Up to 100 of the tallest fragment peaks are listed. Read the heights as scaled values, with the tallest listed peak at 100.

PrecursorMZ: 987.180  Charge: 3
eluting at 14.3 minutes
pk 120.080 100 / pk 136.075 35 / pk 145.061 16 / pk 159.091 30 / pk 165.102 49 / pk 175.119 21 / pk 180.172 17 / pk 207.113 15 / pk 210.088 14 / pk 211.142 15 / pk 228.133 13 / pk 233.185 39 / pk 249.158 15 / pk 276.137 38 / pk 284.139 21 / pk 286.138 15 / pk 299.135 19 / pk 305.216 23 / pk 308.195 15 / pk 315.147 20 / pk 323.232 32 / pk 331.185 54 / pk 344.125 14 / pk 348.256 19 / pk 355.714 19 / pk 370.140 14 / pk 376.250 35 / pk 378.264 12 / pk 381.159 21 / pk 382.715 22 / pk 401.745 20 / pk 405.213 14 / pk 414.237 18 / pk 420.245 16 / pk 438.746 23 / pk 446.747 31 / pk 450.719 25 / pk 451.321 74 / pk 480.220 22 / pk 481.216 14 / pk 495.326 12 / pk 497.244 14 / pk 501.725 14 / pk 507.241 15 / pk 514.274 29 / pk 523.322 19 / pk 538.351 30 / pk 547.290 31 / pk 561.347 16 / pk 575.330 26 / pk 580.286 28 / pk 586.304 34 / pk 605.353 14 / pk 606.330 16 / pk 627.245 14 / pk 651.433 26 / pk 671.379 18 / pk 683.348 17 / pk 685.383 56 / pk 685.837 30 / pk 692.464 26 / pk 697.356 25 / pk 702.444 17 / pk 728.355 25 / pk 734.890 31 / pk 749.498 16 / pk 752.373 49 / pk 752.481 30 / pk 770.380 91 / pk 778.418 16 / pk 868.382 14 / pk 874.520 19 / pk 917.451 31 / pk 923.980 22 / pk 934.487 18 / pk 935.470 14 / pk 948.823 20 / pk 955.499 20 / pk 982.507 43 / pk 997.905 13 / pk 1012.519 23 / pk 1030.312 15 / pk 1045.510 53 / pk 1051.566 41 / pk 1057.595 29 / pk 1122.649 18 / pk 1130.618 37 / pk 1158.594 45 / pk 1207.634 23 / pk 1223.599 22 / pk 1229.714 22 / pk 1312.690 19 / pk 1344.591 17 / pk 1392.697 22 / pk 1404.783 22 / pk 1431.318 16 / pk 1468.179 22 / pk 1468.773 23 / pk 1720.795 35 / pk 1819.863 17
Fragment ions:
451.321 y1 +K[+304.2071]
538.351 y2 +S
651.433 y3 +L
752.481 y4 +T
1057.595 y7 +GTM[+15.9949]
1468.773 y10 +PWQ
734.890 y10(2+)
376.250 b1 +[+304.2071]-A
523.322 b2 +F
683.348 b3 +C[+57.0215]
770.380 b4 +S
917.451 b5 +F
1045.510 b6 +Q
1158.594 b7 +I
1392.697 b9 +YA
1404.783 y10-CH4SO
752.373 b4-H2O
348.256 a1
495.326 a2
405.213 int. QIY
120.080 Imm-F
136.075 Imm-Y
159.091 Imm-W
305.216 whole tag
Peptide call: [+304.2071]-AFC[+57.0215]SFQIYAVPWQGTM[+15.9949]TLSK[+304.2071]
ID confidence: 99%
Also possible: none close
PTMs: a TMTpro tag on the N-terminus, carbamidomethylation on C3, oxidation on M16 and a TMTpro tag on K20 | Theoretical neutral mass: 2958.5269 Da | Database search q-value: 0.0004 | Protein's organism: Homo sapiens | Observed mass: 2958.518 Da | Order taken from the database: Y8-A9, P11-Q13, G14-M16

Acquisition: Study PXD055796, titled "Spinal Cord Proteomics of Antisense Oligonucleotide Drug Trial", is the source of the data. Sample organism: Homo sapiens. Recorded for this sample: run type: fraction series; material: spinal cord tissue; extract: high-pH reversed-phase peptide fraction; fraction: 49. The protease here was trypsin. Fragmentation by HCD; spectra measured on Orbitrap Astral.